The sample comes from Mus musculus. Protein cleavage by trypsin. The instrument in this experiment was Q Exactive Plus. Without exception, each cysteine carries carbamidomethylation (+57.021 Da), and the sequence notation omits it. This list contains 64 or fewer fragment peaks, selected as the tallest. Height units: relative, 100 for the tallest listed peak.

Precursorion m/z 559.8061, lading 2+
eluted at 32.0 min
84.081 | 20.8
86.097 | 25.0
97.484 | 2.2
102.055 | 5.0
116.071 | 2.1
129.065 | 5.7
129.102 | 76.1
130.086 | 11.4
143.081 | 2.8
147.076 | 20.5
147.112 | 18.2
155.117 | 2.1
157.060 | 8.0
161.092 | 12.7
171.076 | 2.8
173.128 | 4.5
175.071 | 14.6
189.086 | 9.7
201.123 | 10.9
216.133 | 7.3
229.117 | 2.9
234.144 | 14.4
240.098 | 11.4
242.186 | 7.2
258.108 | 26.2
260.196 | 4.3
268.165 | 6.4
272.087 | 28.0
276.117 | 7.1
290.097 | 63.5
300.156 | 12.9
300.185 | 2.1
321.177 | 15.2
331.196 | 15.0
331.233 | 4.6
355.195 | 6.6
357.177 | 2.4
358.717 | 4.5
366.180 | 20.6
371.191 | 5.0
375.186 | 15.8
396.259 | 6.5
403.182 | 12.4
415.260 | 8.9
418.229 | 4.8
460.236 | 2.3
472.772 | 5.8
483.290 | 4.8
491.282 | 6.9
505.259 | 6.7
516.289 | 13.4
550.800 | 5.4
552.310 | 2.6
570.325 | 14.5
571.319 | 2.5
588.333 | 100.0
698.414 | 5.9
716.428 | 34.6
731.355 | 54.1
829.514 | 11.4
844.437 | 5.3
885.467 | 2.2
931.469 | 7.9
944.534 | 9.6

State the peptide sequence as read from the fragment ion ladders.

The precursor ion (m/z 559.8061, charge 2+) has a neutral mass of 1117.598 Da.

y fragments, read from the C-terminus, starting with one water and one proton (19.018):
y1 147.112: +128.094 = K
y2 234.144: +87.032 = S
y3 321.177: +87.033 = S
y5 491.282: +170.105 = perhaps A + V, or G + L/I (order unknown)
y6 588.333: +97.051 = P
y7 716.428: +128.095 = K
y8 829.514: +113.086 = L/I
y9 944.534: +115.020 = D
Taking the last y ion from MH+ leaves 174.07 = perhaps S + S

b ions: N-terminus first, starting mass one proton (1.007):
b2 175.071: +174.064 = perhaps S + S
b3 290.097: +115.026 = D
b4 403.182: +113.085 = L/I
b? 885.467: +482.285 = an unread stretch
Gap between the last b ion and the whole peptide (MH+, less water): 215.13 = perhaps K + S (order unknown)

These steps get as far as (174.064 Da)DLKP(170.105 Da)SSK, leaving the gaps open. L is written for L/I.

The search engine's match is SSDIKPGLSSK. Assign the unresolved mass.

174.064 Da is SS, whose residues add up to 174.064.
170.105 Da is GL, whose residues add up to 170.106.
The whole peptide comes to 1117.598 Da, against 1117.598 measured.

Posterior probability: 99%
Ions assigned:
- imm. K-NH3, 84.081
- imm. L/I, 86.097
- y1-H2O, 129.102
- y1-NH3, 130.086
- a2, 147.076
- y1, 147.112
- b2-H2O, 157.060
- internal LS-CO, 173.128
- b2, 175.071
- internal LS, 201.123
- y2-H2O, 216.133
- internal DI, 229.117
- y2, 234.144
- internal IK, 242.186
- internal PGL, 268.165
- b3-H2O, 272.087
- b3, 290.097
- y3, 321.177
- internal PGLS, 355.195
- y7++, 358.717
- a4, 375.186
- internal IKPG, 396.259
- b4, 403.182
- y8++, 415.260
- y9++, 472.772
- y5, 491.282
- y10++, 516.289
- parent-H2O++, 550.800
- y6-H2O, 570.325
- y6, 588.333
- y7-H2O, 698.414
- y7, 716.428
- y8, 829.514
- b9, 885.467
- y9, 944.534
Probably mixed in: TSSLPESSPSK [z=2] - b2 189.086, b3 276.117, y3 331.196, y4 418.229, y5 505.259, y7 731.355, y8 844.437, y9 931.469